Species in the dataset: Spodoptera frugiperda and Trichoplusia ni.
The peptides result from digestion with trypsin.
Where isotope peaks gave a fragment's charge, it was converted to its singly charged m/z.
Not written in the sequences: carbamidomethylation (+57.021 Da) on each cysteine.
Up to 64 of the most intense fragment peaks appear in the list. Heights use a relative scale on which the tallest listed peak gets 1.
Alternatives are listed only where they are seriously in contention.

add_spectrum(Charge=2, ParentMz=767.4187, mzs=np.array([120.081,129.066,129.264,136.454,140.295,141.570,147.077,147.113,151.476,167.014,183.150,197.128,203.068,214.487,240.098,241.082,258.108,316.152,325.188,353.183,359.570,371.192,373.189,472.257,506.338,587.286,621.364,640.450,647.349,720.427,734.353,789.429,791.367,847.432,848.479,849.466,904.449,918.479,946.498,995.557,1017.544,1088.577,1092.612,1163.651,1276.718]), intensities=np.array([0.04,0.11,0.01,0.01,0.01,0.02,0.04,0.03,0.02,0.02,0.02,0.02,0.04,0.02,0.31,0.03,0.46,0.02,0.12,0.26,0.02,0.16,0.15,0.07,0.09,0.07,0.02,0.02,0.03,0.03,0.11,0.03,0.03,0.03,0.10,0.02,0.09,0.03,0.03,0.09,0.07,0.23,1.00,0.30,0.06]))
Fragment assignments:
147.113,y1
506.338,y4
621.364,y5
720.427,y6
848.479,y7
995.557,y8
1092.612,y9
1163.651,y10
1276.718,y11
258.108,b2
371.192,b3
240.098,b2-H2O
241.082,b2-NH3
353.183,b3-H2O
373.189,internal-PFQ
472.257,internal-PFQV
587.286,internal-PFQVD
734.353,internal-PFQVDF
120.081,imm(F)
Proposed sequence: EQIAPFQVDFIVK
Estimated confidence: 99%
Modifications: none
Formula: C73H112N16O20
Calculated mass: 1532.8239 Da
Matched intensity: 75%
Bond coverage: 9 of 12
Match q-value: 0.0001
Protein match: Conserved oligomeric Golgi complex subunit 3 (LOC113496363, A0A7E5VSN1)
Taxon: Trichoplusia ni
Measured neutral mass: 1532.823 Da
Order not shown by the fragments: E1-Q2, F10-V12